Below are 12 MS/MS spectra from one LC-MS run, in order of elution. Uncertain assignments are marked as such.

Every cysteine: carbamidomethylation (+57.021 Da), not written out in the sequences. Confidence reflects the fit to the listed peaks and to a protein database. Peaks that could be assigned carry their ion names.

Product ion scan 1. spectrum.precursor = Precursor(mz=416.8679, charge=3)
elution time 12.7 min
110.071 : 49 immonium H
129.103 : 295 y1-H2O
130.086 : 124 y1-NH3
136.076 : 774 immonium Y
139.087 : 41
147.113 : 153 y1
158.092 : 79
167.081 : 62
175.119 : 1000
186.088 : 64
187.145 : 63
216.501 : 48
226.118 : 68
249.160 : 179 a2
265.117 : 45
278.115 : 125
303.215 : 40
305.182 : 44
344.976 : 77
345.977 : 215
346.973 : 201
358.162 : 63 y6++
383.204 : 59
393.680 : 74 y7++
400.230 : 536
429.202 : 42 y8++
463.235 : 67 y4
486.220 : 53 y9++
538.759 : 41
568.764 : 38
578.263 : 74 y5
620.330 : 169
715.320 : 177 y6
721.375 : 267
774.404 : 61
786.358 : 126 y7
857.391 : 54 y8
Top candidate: LYNAAHDQGMK at M+1
Estimated confidence: confident, 99%
Other possibilities: none
Formula: C53H82N16O17S; Calculated mass: 1246.5765 Da; Share of listed intensity explained: 41%

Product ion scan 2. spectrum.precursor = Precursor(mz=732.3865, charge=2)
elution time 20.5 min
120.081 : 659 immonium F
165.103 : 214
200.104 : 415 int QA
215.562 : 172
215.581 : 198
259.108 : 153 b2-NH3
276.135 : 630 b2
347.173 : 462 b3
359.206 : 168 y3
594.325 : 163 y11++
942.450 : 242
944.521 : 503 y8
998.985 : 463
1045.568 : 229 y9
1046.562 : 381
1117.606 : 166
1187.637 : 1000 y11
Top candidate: FQAATSQLEKPSR at M+1
Estimated confidence: fairly confident, 90%
Other possibilities: none
Formula: C63H103N19O21; Calculated mass: 1461.7576 Da; Share of listed intensity explained: 70%

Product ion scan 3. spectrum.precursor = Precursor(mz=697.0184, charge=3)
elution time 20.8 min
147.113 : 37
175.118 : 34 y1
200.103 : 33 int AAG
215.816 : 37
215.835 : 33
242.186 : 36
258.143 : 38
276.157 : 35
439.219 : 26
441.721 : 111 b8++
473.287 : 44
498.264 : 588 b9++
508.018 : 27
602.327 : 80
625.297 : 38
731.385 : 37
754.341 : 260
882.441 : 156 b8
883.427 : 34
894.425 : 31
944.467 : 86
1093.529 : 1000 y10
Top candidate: DPKNNLEALEDFEKAAGAR at M+1
Estimated confidence: doubtful, 20%
Other possibilities: LEPGVNPSHLMNLFTYEK (doubtful, 10%); LKWMQSELNVEEVVNDR (doubtful, 5%)

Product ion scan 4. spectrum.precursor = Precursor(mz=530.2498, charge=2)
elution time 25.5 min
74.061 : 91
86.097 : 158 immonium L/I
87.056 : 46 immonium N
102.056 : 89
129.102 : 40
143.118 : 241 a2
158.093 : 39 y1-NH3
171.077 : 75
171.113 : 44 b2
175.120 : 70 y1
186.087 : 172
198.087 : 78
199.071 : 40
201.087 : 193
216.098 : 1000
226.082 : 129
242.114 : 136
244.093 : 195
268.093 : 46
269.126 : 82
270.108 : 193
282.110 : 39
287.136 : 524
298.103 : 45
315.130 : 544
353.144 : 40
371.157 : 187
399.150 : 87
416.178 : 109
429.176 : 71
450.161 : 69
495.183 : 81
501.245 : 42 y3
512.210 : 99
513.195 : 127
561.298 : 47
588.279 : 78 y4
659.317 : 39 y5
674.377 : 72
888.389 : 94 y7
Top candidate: GLDNASYYR at M+1
Estimated confidence: fairly confident, 90%
Other possibilities: none
Formula: C46H67N13O16; Calculated mass: 1057.4829 Da; Share of listed intensity explained: 15%

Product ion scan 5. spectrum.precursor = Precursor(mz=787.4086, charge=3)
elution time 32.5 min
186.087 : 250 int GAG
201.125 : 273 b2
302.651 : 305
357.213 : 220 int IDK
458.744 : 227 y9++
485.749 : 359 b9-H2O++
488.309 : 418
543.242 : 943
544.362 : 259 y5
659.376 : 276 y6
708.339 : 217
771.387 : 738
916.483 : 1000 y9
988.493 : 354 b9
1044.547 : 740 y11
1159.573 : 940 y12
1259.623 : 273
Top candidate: VTIDKDNTTIVDGAGEADAIKGR at M+1
Estimated confidence: fairly confident, 90%
Other possibilities: none
Formula: C98H167N29O38; Calculated mass: 2358.2027 Da; Share of listed intensity explained: 63%

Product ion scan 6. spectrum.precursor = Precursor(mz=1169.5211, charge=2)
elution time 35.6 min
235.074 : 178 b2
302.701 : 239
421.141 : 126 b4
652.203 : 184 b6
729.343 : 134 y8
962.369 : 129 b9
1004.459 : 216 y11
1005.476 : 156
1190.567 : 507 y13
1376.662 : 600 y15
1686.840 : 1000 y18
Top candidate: M[Oxidation]SGECAPNVSVSVSTSHTTISGGG
Estimated confidence: fairly confident, 90%
Other possibilities: none
Formula: C92H152N28O39S2; Calculated mass: 2337.0213 Da; Share of listed intensity explained: 89%

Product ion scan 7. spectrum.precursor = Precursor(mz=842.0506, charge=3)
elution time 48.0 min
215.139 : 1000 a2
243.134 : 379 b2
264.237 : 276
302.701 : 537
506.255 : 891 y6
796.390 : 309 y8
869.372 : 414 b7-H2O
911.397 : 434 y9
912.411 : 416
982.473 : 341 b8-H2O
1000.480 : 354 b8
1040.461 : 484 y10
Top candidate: EIETYHNLLEGGQEDFE[Methyl]SSGAGK
Estimated confidence: doubtful, 35%
Other possibilities: none

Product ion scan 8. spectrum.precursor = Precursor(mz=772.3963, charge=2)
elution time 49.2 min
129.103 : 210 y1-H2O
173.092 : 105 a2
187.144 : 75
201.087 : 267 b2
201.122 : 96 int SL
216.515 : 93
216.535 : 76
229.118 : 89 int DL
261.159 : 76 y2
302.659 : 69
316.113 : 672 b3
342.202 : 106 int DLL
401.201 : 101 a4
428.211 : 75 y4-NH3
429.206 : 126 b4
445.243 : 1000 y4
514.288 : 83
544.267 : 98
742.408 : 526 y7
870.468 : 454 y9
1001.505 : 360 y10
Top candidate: AEDLLMGAPSLPSNK at M+1
Estimated confidence: confident, 99%
Other possibilities: none
Formula: C66H111N17O23S; Calculated mass: 1541.7759 Da; Share of listed intensity explained: 90%

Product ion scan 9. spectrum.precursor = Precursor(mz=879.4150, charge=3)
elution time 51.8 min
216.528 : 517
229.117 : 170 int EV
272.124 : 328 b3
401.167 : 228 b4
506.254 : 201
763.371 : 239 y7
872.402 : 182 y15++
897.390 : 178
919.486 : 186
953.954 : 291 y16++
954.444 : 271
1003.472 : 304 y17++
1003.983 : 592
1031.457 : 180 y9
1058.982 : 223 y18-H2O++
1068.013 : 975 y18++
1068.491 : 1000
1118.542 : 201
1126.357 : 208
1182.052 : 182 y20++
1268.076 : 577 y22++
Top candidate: VGDEVEVYVDRVENMHGEAMLSR at M+2
Estimated confidence: fairly confident, 90%
Other possibilities: none
Formula: C110H176N32O39S2; Calculated mass: 2633.2214 Da; Share of listed intensity explained: 54%

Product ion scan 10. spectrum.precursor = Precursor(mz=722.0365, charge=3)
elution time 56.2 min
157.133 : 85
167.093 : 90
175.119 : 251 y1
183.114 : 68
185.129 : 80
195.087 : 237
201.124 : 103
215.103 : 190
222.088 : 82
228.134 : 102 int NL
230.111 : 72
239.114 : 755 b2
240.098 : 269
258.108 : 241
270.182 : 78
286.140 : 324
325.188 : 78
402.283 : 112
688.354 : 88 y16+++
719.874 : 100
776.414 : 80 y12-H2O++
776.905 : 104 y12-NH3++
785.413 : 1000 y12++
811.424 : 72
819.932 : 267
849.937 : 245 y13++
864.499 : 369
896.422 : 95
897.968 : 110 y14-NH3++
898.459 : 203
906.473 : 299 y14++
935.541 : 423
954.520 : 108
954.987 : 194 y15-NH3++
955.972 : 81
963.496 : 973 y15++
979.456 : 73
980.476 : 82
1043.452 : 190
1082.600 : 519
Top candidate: THNLEPYFESFINNLR[Methyl]R
Estimated confidence: doubtful, 20%
Other possibilities: THNLEPYFE[Methyl]SFINNLRR (doubtful, 15%)

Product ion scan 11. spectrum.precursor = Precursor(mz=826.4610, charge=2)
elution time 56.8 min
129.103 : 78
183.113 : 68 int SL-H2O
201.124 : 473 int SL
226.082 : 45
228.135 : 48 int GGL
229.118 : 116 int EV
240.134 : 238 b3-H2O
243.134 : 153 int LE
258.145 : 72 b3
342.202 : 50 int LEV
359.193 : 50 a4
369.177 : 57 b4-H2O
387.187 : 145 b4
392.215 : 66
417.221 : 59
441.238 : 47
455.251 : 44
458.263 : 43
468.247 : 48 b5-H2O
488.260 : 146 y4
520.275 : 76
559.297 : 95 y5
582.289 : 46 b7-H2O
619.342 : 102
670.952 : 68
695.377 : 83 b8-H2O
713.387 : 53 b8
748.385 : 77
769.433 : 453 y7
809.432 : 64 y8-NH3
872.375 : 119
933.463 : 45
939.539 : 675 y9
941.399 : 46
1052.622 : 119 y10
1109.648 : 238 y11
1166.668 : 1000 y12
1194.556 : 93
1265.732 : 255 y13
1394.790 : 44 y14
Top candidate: GSLEVGGLLGPLAGQNR[Methyl]
Estimated confidence: leaning, 75%
Other possibilities: none

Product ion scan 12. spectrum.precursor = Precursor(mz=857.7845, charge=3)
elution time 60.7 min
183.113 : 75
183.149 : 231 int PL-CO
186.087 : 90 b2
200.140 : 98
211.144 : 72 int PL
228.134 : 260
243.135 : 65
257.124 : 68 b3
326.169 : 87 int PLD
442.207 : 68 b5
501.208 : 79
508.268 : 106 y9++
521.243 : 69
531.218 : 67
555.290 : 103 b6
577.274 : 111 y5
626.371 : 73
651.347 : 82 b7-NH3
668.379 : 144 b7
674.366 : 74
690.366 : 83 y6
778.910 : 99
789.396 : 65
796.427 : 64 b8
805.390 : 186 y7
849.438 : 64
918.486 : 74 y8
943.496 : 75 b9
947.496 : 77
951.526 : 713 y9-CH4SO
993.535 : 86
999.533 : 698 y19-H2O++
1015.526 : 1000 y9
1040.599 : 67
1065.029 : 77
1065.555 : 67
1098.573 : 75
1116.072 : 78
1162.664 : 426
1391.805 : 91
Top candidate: NAAGQLLQFGANGTLVPLDLGTPM[Oxidation]R at M+1
Estimated confidence: tentative, 50%
Other possibilities: NAAGQLLQFGAN[Deamidated]GTLVPLDLGTPM[Oxidation]R (tentative, 45%)

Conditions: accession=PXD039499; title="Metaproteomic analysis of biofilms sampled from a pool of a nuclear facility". Sample details: organism: biofilm bacterial community (Sphingomonas, Caulobacter, Acidovorax); material: biofilm scraped from pool wall; setting: storage pool for radioactive materials in a nuclear facility. Proteins were digested with trypsin. Mass spectrometer: Q Exactive HF.